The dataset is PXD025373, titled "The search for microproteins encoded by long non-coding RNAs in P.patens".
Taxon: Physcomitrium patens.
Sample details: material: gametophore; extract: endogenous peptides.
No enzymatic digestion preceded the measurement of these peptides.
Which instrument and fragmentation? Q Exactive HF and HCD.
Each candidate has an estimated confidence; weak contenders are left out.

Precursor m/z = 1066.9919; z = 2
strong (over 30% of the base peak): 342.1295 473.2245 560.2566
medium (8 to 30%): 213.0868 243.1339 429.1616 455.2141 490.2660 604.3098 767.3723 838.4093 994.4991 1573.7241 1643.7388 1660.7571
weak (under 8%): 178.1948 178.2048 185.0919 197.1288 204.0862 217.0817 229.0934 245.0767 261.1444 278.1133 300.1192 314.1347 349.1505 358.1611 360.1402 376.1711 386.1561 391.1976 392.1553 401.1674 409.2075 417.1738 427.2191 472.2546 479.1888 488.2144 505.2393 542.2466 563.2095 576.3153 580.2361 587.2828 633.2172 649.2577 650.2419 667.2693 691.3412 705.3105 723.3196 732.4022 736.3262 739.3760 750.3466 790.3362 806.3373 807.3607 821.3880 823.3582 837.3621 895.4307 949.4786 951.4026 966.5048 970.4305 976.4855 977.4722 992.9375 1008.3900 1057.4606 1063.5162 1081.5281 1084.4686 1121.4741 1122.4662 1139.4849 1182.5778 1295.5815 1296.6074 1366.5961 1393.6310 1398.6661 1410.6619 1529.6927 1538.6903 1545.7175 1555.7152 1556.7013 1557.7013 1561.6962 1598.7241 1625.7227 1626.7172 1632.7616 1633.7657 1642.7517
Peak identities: y4 473.2245 | y5 560.2566 | int PDE 342.1295 | b9 994.4991 | b15 1660.7571 | int PD 213.0868 | y4-18 455.2141 | int SPDE 429.1616 | y2-18 243.1339 | b7 838.4093 | b6 767.3723 | b14 1573.7241 | b4 490.2660 | b5 604.3098 | b15-18 1642.7517 | b13 1410.6619 | y10 1139.4849 | int DE 245.0767 | int SPD 300.1192 | b8 895.4307 | int SP 185.0919 | y5-18 542.2466 | b10 1081.5281 | y2 261.1444 | y3 376.1711 | b3 391.1976 | b14-17 13C 1557.7013 | b7-17 821.3880 | b9-17 977.4722 | b4-18 472.2546 | y12 1295.5815 | a9 966.5048 | b14-17 1556.7013 | b5-17 587.2828 | y10-17 1122.4662 | a15 13C 1633.7657 | y6 723.3196 | y3-18 358.1611 | int NY 278.1133 | int NNYS 479.1888 | y7 837.3621 | b14-18 1555.7152 | a15 1632.7616 | int DE-28 217.0817 | b9-18 976.4855 | y6-18 705.3105 | a5 576.3153 | int NYA 349.1505 | int NN 229.0934 | int NNY 392.1553 | y8 951.4026 | y10-18 1121.4741 | b13-17 1393.6310 | b10-18 1063.5162 | int STNN 417.1738 | b6-17 750.3466 | b11 1182.5778 | a6 739.3760 | b18-17^2 992.9375
Ranking:
- FDKVNYAGVSTNNYSPDEL	0.99
Elemental formula: C94H137N23O34
Error: -0.3 ppm
Bonds covered: 15 of 18
Order not fixed by the main ion series: F1-K3, E18-L19